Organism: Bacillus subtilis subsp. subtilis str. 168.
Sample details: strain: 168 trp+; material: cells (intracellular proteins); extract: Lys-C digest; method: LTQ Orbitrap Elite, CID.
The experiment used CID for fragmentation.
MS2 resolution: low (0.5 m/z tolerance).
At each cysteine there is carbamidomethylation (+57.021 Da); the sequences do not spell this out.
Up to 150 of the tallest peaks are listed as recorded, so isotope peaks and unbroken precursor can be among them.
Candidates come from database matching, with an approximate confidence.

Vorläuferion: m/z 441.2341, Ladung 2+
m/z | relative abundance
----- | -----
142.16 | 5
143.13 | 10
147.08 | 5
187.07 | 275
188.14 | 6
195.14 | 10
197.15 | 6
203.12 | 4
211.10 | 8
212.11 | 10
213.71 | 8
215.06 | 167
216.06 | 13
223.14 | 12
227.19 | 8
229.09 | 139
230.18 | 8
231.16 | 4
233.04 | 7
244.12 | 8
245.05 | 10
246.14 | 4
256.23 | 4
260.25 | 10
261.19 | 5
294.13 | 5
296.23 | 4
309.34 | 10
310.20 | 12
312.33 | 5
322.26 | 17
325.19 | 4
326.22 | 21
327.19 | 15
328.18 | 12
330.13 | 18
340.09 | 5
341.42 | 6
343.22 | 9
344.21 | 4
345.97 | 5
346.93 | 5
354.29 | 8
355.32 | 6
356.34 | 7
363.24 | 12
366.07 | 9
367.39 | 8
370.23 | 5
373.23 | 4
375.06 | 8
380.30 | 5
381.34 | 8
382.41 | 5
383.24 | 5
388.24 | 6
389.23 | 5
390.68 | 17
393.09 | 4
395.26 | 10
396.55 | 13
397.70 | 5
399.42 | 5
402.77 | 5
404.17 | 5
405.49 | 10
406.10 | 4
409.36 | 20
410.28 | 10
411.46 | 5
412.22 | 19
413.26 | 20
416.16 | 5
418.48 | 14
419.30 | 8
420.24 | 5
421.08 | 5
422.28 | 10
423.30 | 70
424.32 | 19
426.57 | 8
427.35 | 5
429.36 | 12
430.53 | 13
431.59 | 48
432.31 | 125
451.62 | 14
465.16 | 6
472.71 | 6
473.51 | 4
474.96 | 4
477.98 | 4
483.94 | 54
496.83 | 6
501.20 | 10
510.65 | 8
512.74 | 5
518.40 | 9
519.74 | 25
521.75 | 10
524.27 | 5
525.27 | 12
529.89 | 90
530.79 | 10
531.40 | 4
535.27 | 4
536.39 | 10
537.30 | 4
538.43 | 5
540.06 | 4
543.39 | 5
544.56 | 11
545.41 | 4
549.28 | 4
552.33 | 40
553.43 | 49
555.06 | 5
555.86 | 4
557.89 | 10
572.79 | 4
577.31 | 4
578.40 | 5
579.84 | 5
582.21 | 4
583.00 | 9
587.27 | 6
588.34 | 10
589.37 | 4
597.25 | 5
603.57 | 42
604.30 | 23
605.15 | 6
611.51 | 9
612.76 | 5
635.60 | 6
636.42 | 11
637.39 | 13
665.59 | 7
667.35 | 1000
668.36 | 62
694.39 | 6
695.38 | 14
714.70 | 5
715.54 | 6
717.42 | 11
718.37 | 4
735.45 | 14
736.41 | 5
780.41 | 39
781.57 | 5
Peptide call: TLDEYLK - almost certain, 99%
Mods: none; Share of listed intensity explained: 55%; Bonds covered: 4 of 6; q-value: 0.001; Protein: Carbamoyl phosphate synthase pyrimidine-specific small chain (pyrAA, P25993); Cleavage: one end was not made by the enzyme
Peak assignments:
a_2 187.07
b_2 215.06
y_3 423.30
y_3 13C 424.32
precursor-H2O^2+ 432.31
y_4 552.33
b_5-H2O 604.30
b_5-H2O 13C 605.15
y_5 667.35
y_5 13C 668.36
y_6 780.41
y_6 13C 781.57